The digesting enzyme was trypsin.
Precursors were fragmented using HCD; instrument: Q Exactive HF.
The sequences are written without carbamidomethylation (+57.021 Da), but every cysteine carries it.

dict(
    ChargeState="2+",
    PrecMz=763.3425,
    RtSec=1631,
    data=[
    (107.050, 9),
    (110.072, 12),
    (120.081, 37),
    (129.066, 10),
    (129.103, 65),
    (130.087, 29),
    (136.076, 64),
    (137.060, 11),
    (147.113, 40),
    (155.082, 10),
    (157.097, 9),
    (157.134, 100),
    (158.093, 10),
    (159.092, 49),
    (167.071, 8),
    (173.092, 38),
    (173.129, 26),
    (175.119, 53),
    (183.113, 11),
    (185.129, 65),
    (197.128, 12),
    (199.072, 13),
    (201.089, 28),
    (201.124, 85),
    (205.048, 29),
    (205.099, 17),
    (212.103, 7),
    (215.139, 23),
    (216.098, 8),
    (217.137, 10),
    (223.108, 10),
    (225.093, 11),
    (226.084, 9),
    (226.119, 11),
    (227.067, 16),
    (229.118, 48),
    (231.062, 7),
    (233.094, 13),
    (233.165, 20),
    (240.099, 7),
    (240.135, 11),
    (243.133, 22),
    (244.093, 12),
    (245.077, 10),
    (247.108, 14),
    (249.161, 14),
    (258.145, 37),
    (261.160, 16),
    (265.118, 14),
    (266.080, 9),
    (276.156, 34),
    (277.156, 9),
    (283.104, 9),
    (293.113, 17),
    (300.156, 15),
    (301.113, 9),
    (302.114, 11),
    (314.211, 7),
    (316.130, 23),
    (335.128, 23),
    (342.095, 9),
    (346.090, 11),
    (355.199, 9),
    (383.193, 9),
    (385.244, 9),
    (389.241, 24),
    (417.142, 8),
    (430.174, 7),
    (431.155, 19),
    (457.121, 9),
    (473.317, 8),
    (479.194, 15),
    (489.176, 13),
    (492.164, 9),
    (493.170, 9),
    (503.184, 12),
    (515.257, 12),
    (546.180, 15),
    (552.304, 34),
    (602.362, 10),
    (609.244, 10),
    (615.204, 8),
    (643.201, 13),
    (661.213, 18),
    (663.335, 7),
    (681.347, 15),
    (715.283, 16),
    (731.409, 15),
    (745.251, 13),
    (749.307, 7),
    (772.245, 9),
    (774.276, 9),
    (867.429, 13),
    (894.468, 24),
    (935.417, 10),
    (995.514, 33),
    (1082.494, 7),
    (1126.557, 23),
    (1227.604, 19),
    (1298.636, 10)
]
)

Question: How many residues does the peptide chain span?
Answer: 12 residues in total.

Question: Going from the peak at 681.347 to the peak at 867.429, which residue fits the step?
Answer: The gap is 186.082, which matches tryptophan (W), residue mass 186.079.

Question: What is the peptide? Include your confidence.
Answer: LAEDDDWEYIEK (confidence 0.98)

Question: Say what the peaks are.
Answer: y1 147.11, y2 276.16, y3 389.24, y4 552.30, y5 681.35, y6 867.43, b2 185.13, y1-H2O 129.10, y1-NH3 130.09, y2-H2O 258.15, y5-H2O 663.34, a2 157.13, int. DDD 346.09, int. DDW 417.14, int. DWE 431.16, int. WEY 479.19, int. DDWE 546.18, Imm-Y 136.08, Imm-W 159.09

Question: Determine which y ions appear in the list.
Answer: y1, y2, y3, y4, y5 and y6.

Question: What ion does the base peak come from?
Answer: m/z 157.134 is due to a2, that is, the first 2 residues (LA), charge 1+, minus CO.

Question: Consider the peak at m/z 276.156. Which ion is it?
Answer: Ion: y2. m/z: 276.156. Corresponds to the last 2 residues (EK), charge 1+.